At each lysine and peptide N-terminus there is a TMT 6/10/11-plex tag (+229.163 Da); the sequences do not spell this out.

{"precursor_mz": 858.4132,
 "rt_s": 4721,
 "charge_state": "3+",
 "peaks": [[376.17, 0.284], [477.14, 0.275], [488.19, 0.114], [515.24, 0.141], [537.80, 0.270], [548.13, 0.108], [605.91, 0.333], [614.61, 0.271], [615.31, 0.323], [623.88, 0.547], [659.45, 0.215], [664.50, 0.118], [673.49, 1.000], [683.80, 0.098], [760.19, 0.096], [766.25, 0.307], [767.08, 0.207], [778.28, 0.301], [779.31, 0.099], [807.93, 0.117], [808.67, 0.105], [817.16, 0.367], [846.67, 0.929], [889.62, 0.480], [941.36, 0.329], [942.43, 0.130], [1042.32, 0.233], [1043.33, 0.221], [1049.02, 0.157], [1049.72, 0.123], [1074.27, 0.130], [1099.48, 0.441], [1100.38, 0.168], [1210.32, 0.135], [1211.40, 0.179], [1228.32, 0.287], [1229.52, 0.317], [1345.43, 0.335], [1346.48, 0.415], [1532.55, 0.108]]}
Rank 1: QYAN(-17.03)DNGVDGVWTYDDATK, probability 0.25 / QYANDN(-17.03)GVDGVWTYDDATK, probability 0.25 / Q(-17.03)YANDNGVDGVWTYDDATK, probability 0.25
Too few site-determining ions to place the modification firmly.
Peaks accounted for, taking the likeliest candidate: y1 = 376.17 | y2 = 477.14 | y3 = 548.13 | y5 = 778.28 | y6 = 941.36 | y7 = 1042.32 | b7++ = 488.19 | b8 = 1074.27 | b8++ = 537.80 | b10++ = 623.88 | b11 = 1345.43 | b11++ = 673.49 | b12++ = 766.25 | b13++ = 817.16 | b17++ = 1049.02 | b18++ = 1099.48 | y5-H2O = 760.19 | y8-NH3 = 1211.40 | y10-H2O++ = 683.80 | b13-H2O++ = 807.93 | y8++ or b10-H2O++ = 614.61 | y9++ or b11-H2O++ = 664.50 | y8 or b10-H2O = 1228.32 | y5 isotope = 779.31 | y6 isotope = 942.43

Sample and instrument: Species sampled: Homo sapiens. The peptides result from digestion with trypsin. The spectra come from Orbitrap Fusion Lumos, and fragmentation was by CID. Fragment m/z values are accurate only to about 0.5.